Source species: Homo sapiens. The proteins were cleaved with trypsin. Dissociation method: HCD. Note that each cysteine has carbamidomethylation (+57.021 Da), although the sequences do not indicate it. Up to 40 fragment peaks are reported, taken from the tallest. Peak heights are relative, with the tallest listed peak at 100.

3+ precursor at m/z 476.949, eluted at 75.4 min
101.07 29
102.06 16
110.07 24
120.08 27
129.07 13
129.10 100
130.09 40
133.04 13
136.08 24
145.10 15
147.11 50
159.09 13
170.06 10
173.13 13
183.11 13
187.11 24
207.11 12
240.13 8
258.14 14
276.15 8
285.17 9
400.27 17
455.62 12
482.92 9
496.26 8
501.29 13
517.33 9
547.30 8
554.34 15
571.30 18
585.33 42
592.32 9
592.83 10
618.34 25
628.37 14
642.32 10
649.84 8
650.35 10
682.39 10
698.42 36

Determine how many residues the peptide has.
Number of residues: 12.

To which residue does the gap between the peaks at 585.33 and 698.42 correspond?
Difference 113.09, in line with leucine or isoleucine (L/I) (residue mass 113.08).

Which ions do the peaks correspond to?
147.11  y_1
400.27  y_3
547.30  y_4
618.34  y_5
585.33  b_5
698.42  b_6
129.10  y_1-H2O
130.09  y_1-NH3
554.34  y_5-CH4SO
183.11  b_2-H2O
173.13  a_2
455.62  precursor-CH4SO^3

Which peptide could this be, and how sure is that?
LSRLDILAM[+15.9949]PRK
ID confidence: very strong, 99%
Competing matches: nothing close

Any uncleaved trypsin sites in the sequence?
Yes, 2; the enzyme did not cut after R3 and R11.

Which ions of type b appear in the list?
b5 and b6.